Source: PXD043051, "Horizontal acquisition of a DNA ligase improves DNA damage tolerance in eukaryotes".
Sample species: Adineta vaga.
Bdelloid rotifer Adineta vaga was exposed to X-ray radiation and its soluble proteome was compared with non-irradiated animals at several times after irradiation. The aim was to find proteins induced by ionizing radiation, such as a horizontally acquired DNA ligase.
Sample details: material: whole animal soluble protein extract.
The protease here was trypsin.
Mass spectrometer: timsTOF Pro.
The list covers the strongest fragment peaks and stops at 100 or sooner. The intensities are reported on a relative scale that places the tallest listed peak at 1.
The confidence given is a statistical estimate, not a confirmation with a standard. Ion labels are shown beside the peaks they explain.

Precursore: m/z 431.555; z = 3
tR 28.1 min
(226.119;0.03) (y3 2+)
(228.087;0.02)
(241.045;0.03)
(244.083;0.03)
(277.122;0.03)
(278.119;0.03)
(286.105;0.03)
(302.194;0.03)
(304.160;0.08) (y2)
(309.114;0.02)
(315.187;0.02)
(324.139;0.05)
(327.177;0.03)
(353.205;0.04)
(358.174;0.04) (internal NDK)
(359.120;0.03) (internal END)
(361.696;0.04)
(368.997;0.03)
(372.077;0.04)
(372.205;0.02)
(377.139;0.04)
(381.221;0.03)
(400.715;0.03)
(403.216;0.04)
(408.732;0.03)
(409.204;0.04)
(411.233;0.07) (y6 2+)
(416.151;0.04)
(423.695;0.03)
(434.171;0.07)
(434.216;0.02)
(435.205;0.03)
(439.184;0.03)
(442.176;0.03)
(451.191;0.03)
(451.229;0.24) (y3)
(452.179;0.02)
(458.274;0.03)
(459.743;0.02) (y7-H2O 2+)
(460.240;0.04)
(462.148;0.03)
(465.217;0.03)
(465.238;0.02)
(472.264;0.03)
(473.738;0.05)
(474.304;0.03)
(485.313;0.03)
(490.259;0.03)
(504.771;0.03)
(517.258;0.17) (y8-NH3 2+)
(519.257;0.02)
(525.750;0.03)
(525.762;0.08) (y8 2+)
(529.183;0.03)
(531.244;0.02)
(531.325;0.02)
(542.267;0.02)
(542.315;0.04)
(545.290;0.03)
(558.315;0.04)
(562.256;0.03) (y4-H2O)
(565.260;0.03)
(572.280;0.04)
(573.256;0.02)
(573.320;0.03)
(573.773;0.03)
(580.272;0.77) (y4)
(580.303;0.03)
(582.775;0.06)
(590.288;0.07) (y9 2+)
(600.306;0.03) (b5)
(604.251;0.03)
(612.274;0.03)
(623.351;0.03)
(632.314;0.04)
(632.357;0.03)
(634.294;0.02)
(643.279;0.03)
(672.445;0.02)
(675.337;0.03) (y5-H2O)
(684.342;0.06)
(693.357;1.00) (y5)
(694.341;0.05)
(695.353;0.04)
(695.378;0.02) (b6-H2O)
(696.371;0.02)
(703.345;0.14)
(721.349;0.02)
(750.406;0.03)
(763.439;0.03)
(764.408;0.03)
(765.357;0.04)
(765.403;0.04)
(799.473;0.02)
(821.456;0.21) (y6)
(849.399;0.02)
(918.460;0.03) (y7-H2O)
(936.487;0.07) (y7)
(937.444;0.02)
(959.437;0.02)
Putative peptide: LENDKLEFER (99%)
Modifications: none; Calculated monoisotopic mass: 1291.6408 Da; Intensity explained: 53%; Backbone bonds with an ion: 8 of 9; Observed mass: 1291.643 Da; Residues the ladder does not order: E9-R10